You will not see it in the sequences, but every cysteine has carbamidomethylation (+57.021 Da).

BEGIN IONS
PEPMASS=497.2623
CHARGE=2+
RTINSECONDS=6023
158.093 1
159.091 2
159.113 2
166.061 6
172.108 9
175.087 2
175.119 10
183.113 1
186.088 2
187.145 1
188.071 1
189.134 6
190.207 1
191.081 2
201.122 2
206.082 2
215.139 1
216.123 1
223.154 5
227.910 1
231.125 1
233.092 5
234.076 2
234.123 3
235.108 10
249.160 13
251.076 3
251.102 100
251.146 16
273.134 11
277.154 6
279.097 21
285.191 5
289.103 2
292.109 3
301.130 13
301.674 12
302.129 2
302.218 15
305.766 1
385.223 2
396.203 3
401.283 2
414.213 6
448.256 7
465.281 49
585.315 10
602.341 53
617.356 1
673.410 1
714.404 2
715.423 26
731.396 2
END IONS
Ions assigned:
189.134 y1
302.218 y2
465.281 y3
602.341 y4
301.674 y4^2+
715.423 y5
279.097 b2
172.108 y1-NH3
285.191 y2-NH3
448.256 y3-NH3
585.315 y4-NH3
251.102 a2
249.160 int YL-CO
273.134 int HY-CO
277.154 int YL
301.130 int HY
414.213 int YLH
Putative peptide: DYLHYIR[Methyl]
Match confidence: 90%
Modifications: methylation on R7; Calculated monoisotopic mass: 992.5080 Da; Backbone bonds with an ion: 5 of 6; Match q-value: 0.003

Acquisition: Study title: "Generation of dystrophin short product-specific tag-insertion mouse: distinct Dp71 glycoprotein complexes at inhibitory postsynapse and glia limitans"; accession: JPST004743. The sample is from Mus musculus. The digest was prepared with trypsin. Instrument: Q Exactive (fragmentation by HCD).